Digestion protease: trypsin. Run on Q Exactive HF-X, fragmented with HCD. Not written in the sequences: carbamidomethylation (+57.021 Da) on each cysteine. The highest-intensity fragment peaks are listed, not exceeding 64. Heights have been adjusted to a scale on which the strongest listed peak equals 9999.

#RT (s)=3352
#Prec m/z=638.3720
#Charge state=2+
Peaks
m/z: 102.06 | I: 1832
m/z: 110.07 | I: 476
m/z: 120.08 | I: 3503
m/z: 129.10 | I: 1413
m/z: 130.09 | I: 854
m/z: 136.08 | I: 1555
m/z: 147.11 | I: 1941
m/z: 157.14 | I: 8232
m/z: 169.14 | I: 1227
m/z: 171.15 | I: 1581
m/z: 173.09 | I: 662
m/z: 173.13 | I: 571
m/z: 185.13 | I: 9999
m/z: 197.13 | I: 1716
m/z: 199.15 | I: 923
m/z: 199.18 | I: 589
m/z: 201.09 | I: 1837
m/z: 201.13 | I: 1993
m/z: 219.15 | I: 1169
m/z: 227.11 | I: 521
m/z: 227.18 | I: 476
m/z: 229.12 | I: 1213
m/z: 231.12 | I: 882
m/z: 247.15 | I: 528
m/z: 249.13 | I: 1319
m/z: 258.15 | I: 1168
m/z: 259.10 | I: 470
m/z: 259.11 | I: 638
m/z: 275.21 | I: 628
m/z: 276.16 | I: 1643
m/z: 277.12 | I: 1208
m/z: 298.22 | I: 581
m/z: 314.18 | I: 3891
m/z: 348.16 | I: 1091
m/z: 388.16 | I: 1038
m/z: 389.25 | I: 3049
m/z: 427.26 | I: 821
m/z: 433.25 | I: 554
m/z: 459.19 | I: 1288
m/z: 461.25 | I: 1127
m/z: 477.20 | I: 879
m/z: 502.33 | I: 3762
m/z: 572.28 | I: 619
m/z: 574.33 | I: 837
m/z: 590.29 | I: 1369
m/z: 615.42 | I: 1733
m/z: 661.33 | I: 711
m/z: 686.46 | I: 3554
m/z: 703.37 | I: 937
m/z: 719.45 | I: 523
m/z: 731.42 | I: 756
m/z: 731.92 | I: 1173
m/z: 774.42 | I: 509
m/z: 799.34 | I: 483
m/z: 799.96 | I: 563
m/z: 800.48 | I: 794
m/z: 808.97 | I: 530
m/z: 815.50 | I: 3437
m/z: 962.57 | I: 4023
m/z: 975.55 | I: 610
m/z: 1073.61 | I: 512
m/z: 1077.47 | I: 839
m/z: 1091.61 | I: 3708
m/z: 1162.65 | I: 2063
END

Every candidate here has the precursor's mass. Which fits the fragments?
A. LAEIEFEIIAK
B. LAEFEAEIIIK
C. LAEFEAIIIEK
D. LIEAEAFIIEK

It is C, LAEFEAIIIEK. Count the b and y ions that match: 8 for A, 12 for B, 15 for C and 7 for D.

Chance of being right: 0.99
Annotation:
185.13	b2
157.14	a2
962.57	y8
314.18	b3
502.33	y4
1091.61	y9
686.46	y6
120.08	F immonium
815.50	y7
389.25	y3
1162.65	y10
147.11	y1
201.09	AE internal
102.06	E immonium
615.42	y5
276.16	y2
129.10	y1-H2O
590.29	b5
249.13	EF-CO internal
277.12	EF internal
258.15	y2-H2O
461.25	b4
348.16	AEF internal
130.09	y1-NH3
427.26	EAII internal
661.33	b6
173.09	AE-CO internal
259.11	EF-H2O internal
572.28	b5-H2O
199.18	II-CO internal
298.22	AII internal
433.25	a4
1073.61	y9-H2O
774.42	b7
227.18	II internal